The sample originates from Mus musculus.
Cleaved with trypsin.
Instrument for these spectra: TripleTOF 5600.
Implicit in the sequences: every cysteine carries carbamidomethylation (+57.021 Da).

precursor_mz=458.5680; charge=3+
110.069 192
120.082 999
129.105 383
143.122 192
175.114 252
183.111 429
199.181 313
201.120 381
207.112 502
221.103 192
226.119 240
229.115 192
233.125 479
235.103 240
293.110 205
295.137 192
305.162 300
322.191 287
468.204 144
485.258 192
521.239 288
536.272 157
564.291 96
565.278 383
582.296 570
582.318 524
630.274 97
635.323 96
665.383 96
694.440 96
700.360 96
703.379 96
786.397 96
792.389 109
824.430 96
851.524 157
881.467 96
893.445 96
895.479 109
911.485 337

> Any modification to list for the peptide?
No, none.

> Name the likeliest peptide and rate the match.
1) EVSFSNKPYFR, probability 99%

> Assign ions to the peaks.
ion	m/z
imm. F	120.08
a(2)	201.12
b(2)	229.12
y(2)-NH3	305.16
y(2)	322.19
y(3)	485.26
y(9)-H2O++	564.29
y(4)-NH3	565.28
y(4)	582.30
b(7)	792.39
y(6)	824.43
y(7)-H2O	893.45
y(7)	911.49

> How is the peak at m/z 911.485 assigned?
m/z 911.485 = y(7); the last 7 residues (SNKPYFR), charge 1+.

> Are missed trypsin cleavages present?
None present.

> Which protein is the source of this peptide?
Vacuolar protein sorting-associated protein 51 homolog (Vps51, Q3UVL4), residues 471 to 481.

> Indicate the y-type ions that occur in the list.
y2, y3, y4, y6 and y7.